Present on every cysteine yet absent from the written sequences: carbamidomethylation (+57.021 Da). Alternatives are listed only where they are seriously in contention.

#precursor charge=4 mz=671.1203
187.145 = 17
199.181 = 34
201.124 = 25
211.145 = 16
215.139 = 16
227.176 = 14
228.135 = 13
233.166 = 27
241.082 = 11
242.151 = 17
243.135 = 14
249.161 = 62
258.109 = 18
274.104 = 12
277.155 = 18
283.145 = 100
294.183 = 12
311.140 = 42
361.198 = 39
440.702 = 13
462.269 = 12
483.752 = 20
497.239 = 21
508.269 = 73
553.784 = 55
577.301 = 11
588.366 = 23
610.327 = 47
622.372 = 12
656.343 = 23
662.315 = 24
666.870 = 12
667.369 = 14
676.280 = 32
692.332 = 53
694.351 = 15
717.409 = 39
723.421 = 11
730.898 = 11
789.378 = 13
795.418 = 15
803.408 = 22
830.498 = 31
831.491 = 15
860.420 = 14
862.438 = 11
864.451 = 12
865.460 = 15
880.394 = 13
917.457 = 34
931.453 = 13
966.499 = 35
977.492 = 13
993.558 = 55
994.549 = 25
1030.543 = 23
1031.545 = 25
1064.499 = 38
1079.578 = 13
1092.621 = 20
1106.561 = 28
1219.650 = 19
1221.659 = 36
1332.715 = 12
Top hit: ILGHREEAAELLQEVYLEVWRK, 90%
Modified residues: none | Elemental formula: C122H193N33O35 | Mass error: +6.9 ppm | Share of listed intensity explained: 29% | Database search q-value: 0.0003 | Species: Nitrospira moscoviensis
Fragment assignments: y7 993.558; b10^2 553.784; b11^2 610.327; y5 717.409; y9 1221.659; a2 199.181; y6 830.498; b10 1106.561; y4 588.366; y8 1092.621; b11 1219.650; b14^2 795.418; b12^2 iso1 667.369; b2 227.176; b12 1332.715; b12^2 666.870; b13^2 730.898

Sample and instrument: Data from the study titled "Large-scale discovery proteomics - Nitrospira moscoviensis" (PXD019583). This one is from Nitrospira moscoviensis. Conditions of this sample: strain: M-1; genome: NZ_CP011801.1; material: cells; medium: NOB mineral salts medium with nitrite; setting: membrane bioreactor, steady state; extract: membrane protein fraction (DDM solubilised). The protease here was trypsin. The measurements were made on Q Exactive.